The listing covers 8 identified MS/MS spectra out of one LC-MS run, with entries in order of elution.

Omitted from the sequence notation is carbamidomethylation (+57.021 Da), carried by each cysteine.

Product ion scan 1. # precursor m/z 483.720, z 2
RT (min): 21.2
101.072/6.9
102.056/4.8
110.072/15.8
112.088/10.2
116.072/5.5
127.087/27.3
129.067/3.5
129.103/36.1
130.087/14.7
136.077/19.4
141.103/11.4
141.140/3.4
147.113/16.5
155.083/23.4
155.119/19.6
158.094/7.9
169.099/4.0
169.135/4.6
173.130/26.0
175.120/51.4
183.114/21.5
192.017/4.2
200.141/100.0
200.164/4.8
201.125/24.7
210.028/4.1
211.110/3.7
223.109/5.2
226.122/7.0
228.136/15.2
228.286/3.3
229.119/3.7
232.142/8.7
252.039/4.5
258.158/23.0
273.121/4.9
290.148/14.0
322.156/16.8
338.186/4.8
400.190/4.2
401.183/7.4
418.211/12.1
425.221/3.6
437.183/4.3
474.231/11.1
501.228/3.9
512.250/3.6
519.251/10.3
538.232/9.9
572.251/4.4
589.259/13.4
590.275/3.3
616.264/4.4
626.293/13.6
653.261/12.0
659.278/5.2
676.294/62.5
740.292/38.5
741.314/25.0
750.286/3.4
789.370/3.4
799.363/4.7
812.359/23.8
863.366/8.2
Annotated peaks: 175.120 -> y1; 338.186 -> y2; 425.221 -> y3; 512.250 -> y4; 626.293 -> y5; 741.314 -> y6; 812.359 -> y7; 155.083 -> b2; 226.122 -> b3; 158.094 -> y1-NH3; 437.183 -> b5-H2O; 127.087 -> a2; 112.088 -> imm. R-NH3; 136.077 -> imm. Y
Best hit: GPADNSSYR
How sure: firm

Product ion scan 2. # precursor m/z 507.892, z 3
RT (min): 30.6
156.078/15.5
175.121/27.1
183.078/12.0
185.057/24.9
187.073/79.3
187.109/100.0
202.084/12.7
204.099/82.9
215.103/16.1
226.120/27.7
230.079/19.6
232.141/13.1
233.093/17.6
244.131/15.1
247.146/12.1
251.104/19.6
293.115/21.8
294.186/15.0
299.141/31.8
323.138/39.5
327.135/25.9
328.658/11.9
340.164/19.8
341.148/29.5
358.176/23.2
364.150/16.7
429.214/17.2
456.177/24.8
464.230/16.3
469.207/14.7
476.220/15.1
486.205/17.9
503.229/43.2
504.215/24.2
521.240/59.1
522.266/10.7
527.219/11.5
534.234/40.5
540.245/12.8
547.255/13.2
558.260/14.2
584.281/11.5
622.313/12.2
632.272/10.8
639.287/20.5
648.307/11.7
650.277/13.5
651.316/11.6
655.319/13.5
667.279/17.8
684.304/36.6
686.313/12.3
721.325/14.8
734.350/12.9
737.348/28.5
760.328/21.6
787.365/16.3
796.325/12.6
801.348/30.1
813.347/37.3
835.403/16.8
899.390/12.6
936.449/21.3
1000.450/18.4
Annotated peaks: 294.186 -> y2; 522.266 -> y4; 651.316 -> y5; 899.390 -> y7; 1000.450 -> y8; 734.350 -> y6-CH4SO; 835.403 -> y7-CH4SO; 936.449 -> y8-CH4SO; 504.215 -> b4-H2O; 251.104 -> a2
Best hit: YDDKTTM(+15.99)ENNFK
How sure: good

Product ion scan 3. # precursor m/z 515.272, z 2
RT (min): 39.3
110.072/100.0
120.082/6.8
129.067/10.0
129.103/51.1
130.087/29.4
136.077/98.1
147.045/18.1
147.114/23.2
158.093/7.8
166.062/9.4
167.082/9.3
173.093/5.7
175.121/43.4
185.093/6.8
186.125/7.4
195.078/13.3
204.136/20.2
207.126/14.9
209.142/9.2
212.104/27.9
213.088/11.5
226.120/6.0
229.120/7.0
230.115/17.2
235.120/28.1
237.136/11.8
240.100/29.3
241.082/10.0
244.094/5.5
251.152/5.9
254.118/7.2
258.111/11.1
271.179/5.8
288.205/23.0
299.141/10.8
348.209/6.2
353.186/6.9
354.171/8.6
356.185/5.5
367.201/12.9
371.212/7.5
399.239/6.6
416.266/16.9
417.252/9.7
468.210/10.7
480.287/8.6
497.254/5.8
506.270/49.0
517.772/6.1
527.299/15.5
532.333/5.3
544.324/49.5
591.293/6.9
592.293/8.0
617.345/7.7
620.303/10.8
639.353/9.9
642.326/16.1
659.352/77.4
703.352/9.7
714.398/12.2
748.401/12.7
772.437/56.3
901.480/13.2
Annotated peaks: 175.121 -> y1; 288.205 -> y2; 416.266 -> y3; 544.324 -> y4; 659.352 -> y5; 772.437 -> y6; 901.480 -> y7; 258.111 -> b2; 158.093 -> y1-NH3; 271.179 -> y2-NH3; 399.239 -> y3-NH3; 527.299 -> y4-NH3; 642.326 -> y5-NH3; 240.100 -> b2-H2O; 241.082 -> b2-NH3; 353.186 -> b3-H2O; 354.171 -> b3-NH3; 468.210 -> b4-H2O; 230.115 -> a2; 506.270 -> p-H2O^2+; 229.120 -> int ID; 244.094 -> int DQ
Best hit: QEIDQQLR
How sure: firm

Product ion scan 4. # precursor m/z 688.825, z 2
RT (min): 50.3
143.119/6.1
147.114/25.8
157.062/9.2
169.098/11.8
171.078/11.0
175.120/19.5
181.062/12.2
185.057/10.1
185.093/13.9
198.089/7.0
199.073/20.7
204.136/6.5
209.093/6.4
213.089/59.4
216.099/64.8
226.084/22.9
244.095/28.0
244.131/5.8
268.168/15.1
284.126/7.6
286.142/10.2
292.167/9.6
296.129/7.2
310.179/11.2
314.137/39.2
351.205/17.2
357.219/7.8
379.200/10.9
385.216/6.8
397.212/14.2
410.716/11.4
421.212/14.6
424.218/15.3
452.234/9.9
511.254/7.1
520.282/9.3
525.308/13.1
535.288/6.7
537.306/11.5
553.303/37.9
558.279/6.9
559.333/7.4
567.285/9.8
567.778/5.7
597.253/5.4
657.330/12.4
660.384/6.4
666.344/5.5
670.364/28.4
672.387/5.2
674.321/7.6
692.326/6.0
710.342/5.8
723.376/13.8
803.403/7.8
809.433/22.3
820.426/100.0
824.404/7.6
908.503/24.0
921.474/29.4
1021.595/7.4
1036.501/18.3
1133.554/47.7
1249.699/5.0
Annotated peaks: 147.114 -> y1; 310.179 -> y2; 424.218 -> y3; 537.306 -> y4; 723.376 -> y6; 820.426 -> y7; 410.716 -> y7^2+; 921.474 -> y8; 1036.501 -> y9; 1133.554 -> y10; 567.285 -> y10^2+; 244.095 -> b2; 292.167 -> y2-H2O; 520.282 -> y4-NH3; 803.403 -> y7-NH3; 452.234 -> y8-H2O^2+; 558.279 -> y10-H2O^2+; 226.084 -> b2-H2O; 216.099 -> a2; 185.093 -> int PD-CO; 213.089 -> int PD; 284.126 -> int PGE; 296.129 -> int PDT-H2O; 314.137 -> int PDT; 397.212 -> int PGEI; 511.254 -> int PGEIN; 597.253 -> int PDTPGE; 674.321 -> int PGEINY
Best hit: NEPDTPGEINYK
How sure: firm

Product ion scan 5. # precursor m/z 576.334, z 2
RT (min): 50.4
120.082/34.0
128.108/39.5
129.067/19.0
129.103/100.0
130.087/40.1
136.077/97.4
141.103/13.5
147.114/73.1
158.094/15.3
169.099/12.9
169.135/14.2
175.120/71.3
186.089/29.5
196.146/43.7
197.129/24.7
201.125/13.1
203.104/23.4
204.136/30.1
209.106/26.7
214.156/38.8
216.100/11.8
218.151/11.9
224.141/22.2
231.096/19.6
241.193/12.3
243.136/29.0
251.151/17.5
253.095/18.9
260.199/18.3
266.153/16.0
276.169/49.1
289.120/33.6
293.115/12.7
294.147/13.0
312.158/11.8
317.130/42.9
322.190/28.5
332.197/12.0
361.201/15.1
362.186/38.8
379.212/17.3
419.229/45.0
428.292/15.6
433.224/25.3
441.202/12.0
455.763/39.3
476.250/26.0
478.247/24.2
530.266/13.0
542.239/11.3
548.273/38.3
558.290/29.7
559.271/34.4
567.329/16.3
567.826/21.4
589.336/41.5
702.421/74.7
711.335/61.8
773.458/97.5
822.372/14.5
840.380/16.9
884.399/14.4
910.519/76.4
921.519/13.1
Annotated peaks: 175.120 -> y1; 276.169 -> y2; 476.250 -> y4; 589.336 -> y5; 702.421 -> y6; 773.458 -> y7; 910.519 -> y8; 455.763 -> y8^2+; 379.212 -> b3; 158.094 -> y1-NH3; 224.141 -> b2-H2O; 361.201 -> b3-H2O; 362.186 -> b3-NH3; 433.224 -> b4-NH3; 214.156 -> a2; 567.329 -> p-H2O^2+; 567.826 -> p-NH3^2+; 322.190 -> int IHA
Best hit: QIHALIAETR
How sure: firm
Taxon: Bombyx mori

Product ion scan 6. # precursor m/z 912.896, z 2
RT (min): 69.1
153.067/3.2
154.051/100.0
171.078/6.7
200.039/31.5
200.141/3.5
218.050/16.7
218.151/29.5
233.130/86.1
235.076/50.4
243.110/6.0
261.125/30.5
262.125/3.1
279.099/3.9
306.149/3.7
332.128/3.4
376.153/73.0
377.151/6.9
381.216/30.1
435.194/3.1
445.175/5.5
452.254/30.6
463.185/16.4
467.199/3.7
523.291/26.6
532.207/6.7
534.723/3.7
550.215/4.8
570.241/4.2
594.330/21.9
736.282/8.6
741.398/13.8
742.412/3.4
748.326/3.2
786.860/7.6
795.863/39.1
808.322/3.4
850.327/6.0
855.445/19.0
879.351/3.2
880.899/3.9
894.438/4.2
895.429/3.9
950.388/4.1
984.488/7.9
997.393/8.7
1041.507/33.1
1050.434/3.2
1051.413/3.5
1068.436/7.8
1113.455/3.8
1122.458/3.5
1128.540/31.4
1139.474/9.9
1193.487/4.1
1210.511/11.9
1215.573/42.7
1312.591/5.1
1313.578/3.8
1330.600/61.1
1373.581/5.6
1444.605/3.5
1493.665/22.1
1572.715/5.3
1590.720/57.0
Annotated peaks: 218.151 -> y2; 381.216 -> y3; 452.254 -> y4; 523.291 -> y5; 594.330 -> y6; 741.398 -> y7; 855.445 -> y8; 984.488 -> y9; 1041.507 -> y10; 1128.540 -> y11; 1215.573 -> y12; 1330.600 -> y13; 1493.665 -> y14; 1590.720 -> y15; 795.863 -> y15^2+; 235.076 -> b2; 332.128 -> b3; 200.141 -> y2-H2O; 1312.591 -> y13-H2O; 1313.578 -> y13-NH3; 1572.715 -> y15-H2O; 786.860 -> y15-H2O^2+; 171.078 -> b2-CH4SO; 880.899 -> p-CH4SO^2+; 233.130 -> int PY-CO; 261.125 -> int PY; 279.099 -> int YD; 306.149 -> int AAY; 376.153 -> int PYD; 463.185 -> int PYDS; 550.215 -> int PYDSS
Best hit: SM(+15.99)PYDSSGENFAAAYAK
How sure: firm

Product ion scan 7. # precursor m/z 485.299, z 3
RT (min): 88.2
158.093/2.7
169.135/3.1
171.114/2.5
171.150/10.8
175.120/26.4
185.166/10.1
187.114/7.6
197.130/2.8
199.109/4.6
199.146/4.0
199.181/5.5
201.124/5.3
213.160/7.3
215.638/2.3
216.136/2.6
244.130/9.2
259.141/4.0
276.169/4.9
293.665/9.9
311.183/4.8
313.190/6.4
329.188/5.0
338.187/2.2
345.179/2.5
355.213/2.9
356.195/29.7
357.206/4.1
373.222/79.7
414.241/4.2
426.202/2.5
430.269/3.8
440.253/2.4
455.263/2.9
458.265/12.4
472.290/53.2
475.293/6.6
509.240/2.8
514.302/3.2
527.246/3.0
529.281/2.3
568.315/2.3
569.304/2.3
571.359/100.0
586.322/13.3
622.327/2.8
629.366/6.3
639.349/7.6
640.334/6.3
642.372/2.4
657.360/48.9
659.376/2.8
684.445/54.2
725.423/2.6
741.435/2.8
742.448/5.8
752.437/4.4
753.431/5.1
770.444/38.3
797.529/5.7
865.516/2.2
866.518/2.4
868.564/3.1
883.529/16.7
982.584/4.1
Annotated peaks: 175.120 -> y1; 276.169 -> y2; 373.222 -> y3; 187.114 -> y3^2+; 472.290 -> y4; 571.359 -> y5; 684.445 -> y6; 797.529 -> y7; 868.564 -> y8; 244.130 -> b2; 345.179 -> b3; 458.265 -> b4; 586.322 -> b5; 293.665 -> b5^2+; 657.360 -> b6; 770.444 -> b7; 883.529 -> b8; 158.093 -> y1-NH3; 259.141 -> y2-NH3; 355.213 -> y3-H2O; 356.195 -> y3-NH3; 455.263 -> y4-NH3; 440.253 -> b4-H2O; 568.315 -> b5-H2O; 639.349 -> b6-H2O; 640.334 -> b6-NH3; 752.437 -> b7-H2O; 865.516 -> b8-H2O; 216.136 -> a2; 430.269 -> a4; 629.366 -> a6; 742.448 -> a7; 169.135 -> int VP-CO; 171.114 -> int PT-CO; 171.150 -> int VV-CO; 185.166 -> int IV-CO; 197.130 -> int VP; 199.109 -> int PT; 199.146 -> int VV; 213.160 -> int IV; 313.190 -> int IQA; 866.518 -> b8-H2O iso1
Best hit: KDTIQALIVVPTR
How sure: firm
Taxon: Bombyx mori

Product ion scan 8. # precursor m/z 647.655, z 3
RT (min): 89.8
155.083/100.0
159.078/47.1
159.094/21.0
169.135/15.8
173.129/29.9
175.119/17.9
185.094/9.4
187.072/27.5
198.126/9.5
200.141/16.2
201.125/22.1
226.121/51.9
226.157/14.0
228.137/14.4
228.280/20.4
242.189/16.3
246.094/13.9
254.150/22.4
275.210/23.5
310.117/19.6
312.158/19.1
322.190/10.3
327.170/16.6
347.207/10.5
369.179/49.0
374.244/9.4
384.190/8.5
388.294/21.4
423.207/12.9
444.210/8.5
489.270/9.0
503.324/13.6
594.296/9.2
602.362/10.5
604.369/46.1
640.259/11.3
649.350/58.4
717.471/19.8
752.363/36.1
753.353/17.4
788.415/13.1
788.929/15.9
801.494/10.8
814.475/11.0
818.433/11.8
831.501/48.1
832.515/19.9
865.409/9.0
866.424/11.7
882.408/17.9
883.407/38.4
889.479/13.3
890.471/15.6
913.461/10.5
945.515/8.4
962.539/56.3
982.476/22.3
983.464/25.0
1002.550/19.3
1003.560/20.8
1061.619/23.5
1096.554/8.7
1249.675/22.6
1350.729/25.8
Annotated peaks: 374.244 -> y3; 489.270 -> y4; 602.362 -> y5; 818.433 -> y7; 889.479 -> y8; 1002.550 -> y9; 187.072 -> b2; 242.189 -> y2-H2O; 1350.729 -> y12-NH3; 788.929 -> y15-H2O^2+; 159.078 -> a2; 1003.560 -> y9 iso1
Best hit: GECGIGDHILATDIDNLK
How sure: good

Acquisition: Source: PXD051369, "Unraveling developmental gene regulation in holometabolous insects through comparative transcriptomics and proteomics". Species sampled: Bombyx mori. Experimental condition: material: whole animal; time: egg, freshly laid (white); stage: egg. Proteins were subjected to digestion with trypsin. MS instrument: Orbitrap Exploris 480 | fragmentation: HCD.